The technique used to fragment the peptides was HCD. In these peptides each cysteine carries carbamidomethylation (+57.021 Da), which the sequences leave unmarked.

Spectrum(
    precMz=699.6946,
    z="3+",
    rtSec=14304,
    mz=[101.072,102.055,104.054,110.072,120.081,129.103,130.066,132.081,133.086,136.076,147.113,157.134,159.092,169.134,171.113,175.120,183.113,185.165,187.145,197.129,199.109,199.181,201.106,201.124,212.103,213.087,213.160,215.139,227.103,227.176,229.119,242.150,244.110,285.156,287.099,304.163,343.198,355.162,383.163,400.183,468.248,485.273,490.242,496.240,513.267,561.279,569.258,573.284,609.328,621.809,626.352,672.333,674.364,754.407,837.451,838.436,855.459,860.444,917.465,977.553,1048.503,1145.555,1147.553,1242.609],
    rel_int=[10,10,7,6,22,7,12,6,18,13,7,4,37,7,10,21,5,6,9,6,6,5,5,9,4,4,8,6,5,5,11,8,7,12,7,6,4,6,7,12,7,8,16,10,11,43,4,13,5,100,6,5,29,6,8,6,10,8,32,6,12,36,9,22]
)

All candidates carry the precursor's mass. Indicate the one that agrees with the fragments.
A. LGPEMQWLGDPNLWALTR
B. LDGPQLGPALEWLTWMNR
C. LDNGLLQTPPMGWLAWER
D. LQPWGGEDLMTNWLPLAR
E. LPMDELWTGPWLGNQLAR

Candidate C: LDNGLLQTPPMGWLAWER. Tally of matched b and y ions: 2 for A, 2 for B, 19 for C, 2 for D and 1 for E.

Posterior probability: 0.99
Fragment annotation:
m/z 101.072: imm(Q)
m/z 102.055: imm(E)
m/z 104.054: imm(M)
m/z 159.092: imm(W)
m/z 171.113: GL internal
m/z 175.120: y(1)
m/z 199.109: TP internal
m/z 199.181: LL-CO internal
m/z 201.124: a(2)
m/z 227.176: LL internal
m/z 229.119: b(2)
m/z 242.150: LQ internal
m/z 244.110: GW internal
m/z 285.156: NGL internal
m/z 287.099: DNG internal
m/z 304.163: y(2)
m/z 343.198: LQT internal
m/z 400.183: b(4)
m/z 485.273: a(5)
m/z 490.242: y(3)
m/z 496.240: b(5)-NH3
m/z 513.267: b(5)
m/z 561.279: y(4)
m/z 569.258: PPMGW internal
m/z 573.284: y(9)(2+)
m/z 609.328: b(6)-NH3
m/z 621.809: y(10)(2+)
m/z 626.352: b(6)
m/z 672.333: y(11)(2+)
m/z 674.364: y(5)
m/z 754.407: b(7)
m/z 837.451: b(8)-H2O
m/z 838.436: b(8)-NH3
m/z 855.459: b(8)
m/z 860.444: y(6)
m/z 917.465: y(7)
m/z 1048.503: y(8)
m/z 1145.555: y(9)
m/z 1242.609: y(10)